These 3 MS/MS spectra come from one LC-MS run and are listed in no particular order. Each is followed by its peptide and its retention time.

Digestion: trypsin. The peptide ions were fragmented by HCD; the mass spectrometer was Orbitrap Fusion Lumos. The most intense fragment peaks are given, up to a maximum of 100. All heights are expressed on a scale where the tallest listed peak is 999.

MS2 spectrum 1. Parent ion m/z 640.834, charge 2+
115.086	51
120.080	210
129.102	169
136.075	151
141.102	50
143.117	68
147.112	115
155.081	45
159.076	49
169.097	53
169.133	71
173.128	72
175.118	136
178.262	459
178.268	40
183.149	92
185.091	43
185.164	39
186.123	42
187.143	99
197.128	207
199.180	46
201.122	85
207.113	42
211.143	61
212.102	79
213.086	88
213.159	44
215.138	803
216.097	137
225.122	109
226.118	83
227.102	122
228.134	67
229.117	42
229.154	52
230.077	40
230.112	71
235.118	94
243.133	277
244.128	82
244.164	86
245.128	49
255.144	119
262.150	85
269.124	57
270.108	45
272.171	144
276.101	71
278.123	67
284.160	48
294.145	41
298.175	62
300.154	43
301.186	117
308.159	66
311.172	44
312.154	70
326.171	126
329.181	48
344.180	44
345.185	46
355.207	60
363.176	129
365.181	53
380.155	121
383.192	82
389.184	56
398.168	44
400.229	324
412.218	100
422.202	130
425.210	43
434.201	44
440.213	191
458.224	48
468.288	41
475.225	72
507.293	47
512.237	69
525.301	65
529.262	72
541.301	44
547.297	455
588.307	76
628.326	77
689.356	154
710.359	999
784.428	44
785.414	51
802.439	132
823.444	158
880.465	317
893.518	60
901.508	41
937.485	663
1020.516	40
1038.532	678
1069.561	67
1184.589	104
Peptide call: ELTGGIYFGAPR (high, 99%)
Fragment annotation: 120.080 immonium F | 136.075 immonium Y | 141.102 internal-AP-CO | 159.076 internal-TG | 169.097 internal-AP | 175.118 y1 | 215.138 a2 | 216.097 internal-TGG | 225.122 b2-H2O | 226.118 internal-GAP | 228.134 internal-GGI | 243.133 b2 | 255.144 y2-NH3 | 272.171 y2 | 326.171 b3-H2O | 329.181 internal-LTGG | 344.180 b3 | 383.192 b4-H2O | 400.229 y4 | 440.213 b5-H2O | 458.224 b5 | 547.297 y5 | 710.359 y6 | 823.444 y7 | 880.465 y8 | 937.485 y9 | 1020.516 y10-H2O | 1038.532 y10
Elution time: 36.1 minutes

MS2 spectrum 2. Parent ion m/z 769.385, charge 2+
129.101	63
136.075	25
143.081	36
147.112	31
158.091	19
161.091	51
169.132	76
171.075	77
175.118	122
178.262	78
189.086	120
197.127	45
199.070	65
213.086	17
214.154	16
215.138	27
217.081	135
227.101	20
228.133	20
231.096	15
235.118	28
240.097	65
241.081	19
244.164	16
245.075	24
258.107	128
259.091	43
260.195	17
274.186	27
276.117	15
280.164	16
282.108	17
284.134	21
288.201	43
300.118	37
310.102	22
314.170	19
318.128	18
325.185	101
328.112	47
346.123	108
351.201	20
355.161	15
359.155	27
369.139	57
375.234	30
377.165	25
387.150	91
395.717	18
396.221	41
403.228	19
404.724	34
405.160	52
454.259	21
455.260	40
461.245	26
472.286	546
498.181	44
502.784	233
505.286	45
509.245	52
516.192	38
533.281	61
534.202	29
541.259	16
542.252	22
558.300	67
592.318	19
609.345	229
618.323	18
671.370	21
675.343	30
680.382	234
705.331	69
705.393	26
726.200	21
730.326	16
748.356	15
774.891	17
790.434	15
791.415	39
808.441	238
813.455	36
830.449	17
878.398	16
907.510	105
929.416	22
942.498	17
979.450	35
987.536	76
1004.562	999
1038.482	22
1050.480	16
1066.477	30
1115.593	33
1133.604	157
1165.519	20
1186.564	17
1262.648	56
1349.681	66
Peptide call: STSEEPVQAHPSIR (high, 99%)
Fragment annotation: 158.091 y1-NH3 | 161.091 a2 | 169.132 internal-PV-CO | 171.075 b2-H2O | 175.118 y1 | 189.086 b2 | 197.127 internal-PV | 199.070 internal-SE-H2O | 217.081 internal-SE | 227.101 internal-EP | 228.133 internal-VQ | 231.096 internal-EE-CO | 235.118 internal-HP | 241.081 internal-EE-H2O | 258.107 b3-H2O | 259.091 internal-EE | 276.117 b3 | 288.201 y2 | 300.118 internal-TSE-H2O | 318.128 internal-TSE | 325.185 internal-PVQ | 328.112 internal-SEE-H2O | 346.123 internal-SEE | 375.234 y3 | 377.165 a4 | 387.150 b4-H2O | 395.717 y7-H2O(2+) | 396.221 internal-PVQA | 404.724 y7(2+) | 405.160 b4 | 454.259 y8(2+) | 455.260 y4-NH3 | 472.286 y4 | 502.784 y9(2+) | 516.192 b5-H2O | 533.281 internal-PVQAH | 534.202 b5 | 558.300 y10-H2O(2+) | 592.318 y5-NH3 | 609.345 y5 | 675.343 y12(2+) | 680.382 y6 | 730.326 b7 | 790.434 y7-H2O | 791.415 y7-NH3 | 808.441 y7 | 907.510 y8 | 929.416 b9 | 987.536 y9-NH3 | 1004.562 y9 | 1038.482 a10 | 1066.477 b10 | 1115.593 y10-H2O | 1133.604 y10 | 1262.648 y11 | 1349.681 y12
Elution time: 18.9 minutes

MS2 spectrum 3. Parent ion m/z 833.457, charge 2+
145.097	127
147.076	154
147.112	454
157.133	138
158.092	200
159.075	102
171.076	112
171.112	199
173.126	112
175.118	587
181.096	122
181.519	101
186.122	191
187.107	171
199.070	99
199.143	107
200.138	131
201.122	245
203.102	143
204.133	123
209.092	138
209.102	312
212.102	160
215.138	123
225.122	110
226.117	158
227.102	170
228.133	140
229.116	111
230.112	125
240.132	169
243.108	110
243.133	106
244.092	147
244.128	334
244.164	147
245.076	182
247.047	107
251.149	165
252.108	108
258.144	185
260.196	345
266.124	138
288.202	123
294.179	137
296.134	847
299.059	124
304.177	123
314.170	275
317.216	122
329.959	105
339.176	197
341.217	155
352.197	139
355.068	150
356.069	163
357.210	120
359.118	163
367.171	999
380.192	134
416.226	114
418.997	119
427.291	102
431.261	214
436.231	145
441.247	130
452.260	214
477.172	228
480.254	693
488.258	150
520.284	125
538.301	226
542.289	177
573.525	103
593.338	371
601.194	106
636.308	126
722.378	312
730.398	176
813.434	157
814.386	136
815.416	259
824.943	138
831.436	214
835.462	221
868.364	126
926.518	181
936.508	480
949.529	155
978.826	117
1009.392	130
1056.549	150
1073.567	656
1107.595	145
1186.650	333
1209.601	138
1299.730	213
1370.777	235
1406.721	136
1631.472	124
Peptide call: TGHALLHTLYQGNLK (high, 99%)
Fragment annotation: 147.112 y1 | 159.075 b2 | 200.138 internal-NL-CO | 209.102 internal-HA | 215.138 internal-TL | 228.133 internal-NL | 251.149 internal-LH | 260.196 y2 | 266.124 internal-GHA | 296.134 b3 | 339.176 a4 | 352.197 internal-LHT | 357.210 y3-NH3 | 367.171 b4 | 416.226 b8(2+) | 431.261 y4 | 452.260 a5 | 480.254 b5 | 542.289 y5-NH3 | 593.338 b6 | 722.378 y6 | 730.398 b7 | 813.434 b8-H2O | 824.943 precursor-NH3(2+) | 831.436 b8 | 835.462 y7 | 926.518 b9-H2O | 936.508 y8 | 1056.549 y9-NH3 | 1073.567 y9 | 1107.595 b10 | 1186.650 y10 | 1299.730 y11 | 1370.777 y12 | 1406.721 b13
Elution time: 25.9 minutes